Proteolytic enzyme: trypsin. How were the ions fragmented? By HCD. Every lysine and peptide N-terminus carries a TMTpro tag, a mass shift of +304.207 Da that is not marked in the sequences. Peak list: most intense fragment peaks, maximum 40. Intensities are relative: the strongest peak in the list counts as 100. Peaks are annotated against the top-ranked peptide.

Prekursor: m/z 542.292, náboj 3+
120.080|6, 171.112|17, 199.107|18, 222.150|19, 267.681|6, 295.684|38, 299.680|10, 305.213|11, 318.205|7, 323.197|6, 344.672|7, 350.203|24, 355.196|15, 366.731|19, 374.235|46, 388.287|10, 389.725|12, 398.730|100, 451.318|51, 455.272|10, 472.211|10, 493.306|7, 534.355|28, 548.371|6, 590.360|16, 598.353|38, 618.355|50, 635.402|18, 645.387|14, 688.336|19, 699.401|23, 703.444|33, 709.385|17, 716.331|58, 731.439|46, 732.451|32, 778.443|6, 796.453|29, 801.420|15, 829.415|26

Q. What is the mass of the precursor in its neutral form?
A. The calculation (m/z − 1.00728) × 3 returns 1623.854 Da.

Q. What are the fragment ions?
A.
y_1 +K 451.318
y_2 +M[+15.9949] 598.353
y_2(2+) 299.680
y_3 +T 699.401
y_3(2+) 350.203
y_4 +P 796.453
y_4(2+) 398.730
y_5(2+) +L 455.272
b_1 +S[+79.9663] 472.211
b_3 +PF 716.331
b_4 +L 829.415
y_2-CH4SO 534.355
y_2-CH4SO(2+) 267.681
y_3-CH4SO 635.402
y_3-CH4SO(2+) 318.205
y_4-CH4SO 732.451
y_4-H2O 778.443
y_4-CH4SO(2+) 366.731
y_4-H2O(2+) 389.725
b_3-H3PO4 618.355
b_4-H3PO4 731.439
a_3 688.336
a_4 801.420
internal-PT-CO 171.112
internal-PT 199.107
F immonium 120.080
intact tag 305.213

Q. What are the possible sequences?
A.
1. S[+79.9663]PFLPTM[+15.9949]K [0.99]